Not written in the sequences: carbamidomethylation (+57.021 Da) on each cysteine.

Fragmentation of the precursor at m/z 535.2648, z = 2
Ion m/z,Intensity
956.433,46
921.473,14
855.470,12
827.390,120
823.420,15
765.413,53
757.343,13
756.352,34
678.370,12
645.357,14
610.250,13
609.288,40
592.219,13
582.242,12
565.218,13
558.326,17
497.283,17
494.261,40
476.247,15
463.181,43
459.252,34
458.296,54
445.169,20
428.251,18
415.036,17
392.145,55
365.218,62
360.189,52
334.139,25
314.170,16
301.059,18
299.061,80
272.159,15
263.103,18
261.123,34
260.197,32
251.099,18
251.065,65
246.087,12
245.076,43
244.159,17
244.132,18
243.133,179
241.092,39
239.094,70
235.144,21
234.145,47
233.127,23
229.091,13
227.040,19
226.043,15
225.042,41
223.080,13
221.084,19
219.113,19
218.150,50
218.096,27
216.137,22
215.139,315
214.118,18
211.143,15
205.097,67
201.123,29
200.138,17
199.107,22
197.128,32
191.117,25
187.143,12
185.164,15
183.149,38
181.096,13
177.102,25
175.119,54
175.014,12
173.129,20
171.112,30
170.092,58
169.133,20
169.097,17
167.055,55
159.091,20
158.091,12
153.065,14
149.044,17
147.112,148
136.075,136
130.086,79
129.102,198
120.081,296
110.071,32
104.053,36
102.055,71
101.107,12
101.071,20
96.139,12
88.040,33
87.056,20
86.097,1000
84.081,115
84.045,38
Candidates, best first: {"IEAFDEFAK": "99%"}
Chemical formula: C50H72N10O16 | Theoretical neutral mass: 1068.5128 Da | Precursor error: +2.1 ppm | Bonds covered: 8 of 8 | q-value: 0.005 | Measured neutral mass: 1068.515 Da
Matched peaks: 86.097 -> imm. L/I | 215.139 -> a2 | 120.081 -> imm. F | 129.102 -> y1-H2O | 243.133 -> b2 | 147.112 -> y1 | 827.390 -> y7 | 84.081 -> imm. K-NH3 | 130.086 -> y1-NH3 | 102.055 -> imm. E | 365.218 -> y3 | 392.145 -> int FDE | 218.150 -> y2 | 956.433 -> y8 | 463.181 -> int EAFD | 245.076 -> int DE | 494.261 -> y4 | 609.288 -> y5 | 84.045 -> imm. E-H2O | 756.352 -> y6 | 88.040 -> imm. D | 201.123 -> y2-NH3 | 334.139 -> int AFD | 191.117 -> int AF-CO | 219.113 -> int AF | 263.103 -> int FD | 200.138 -> y2-H2O | 314.170 -> b3 | 476.247 -> y4-H2O | 101.107 -> imm. K

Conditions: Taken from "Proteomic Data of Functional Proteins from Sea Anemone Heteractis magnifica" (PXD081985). Proteins of the sea anemone Heteractis magnifica tentacle and column were profiled by integrating transcriptome and shotgun proteomics to catalogue venom and functional protein families. This deposit holds tissue proteome runs; the tissues were compared descriptively. The proteins underwent trypsin digestion. MS/MS on Q Exactive, fragmentation by HCD.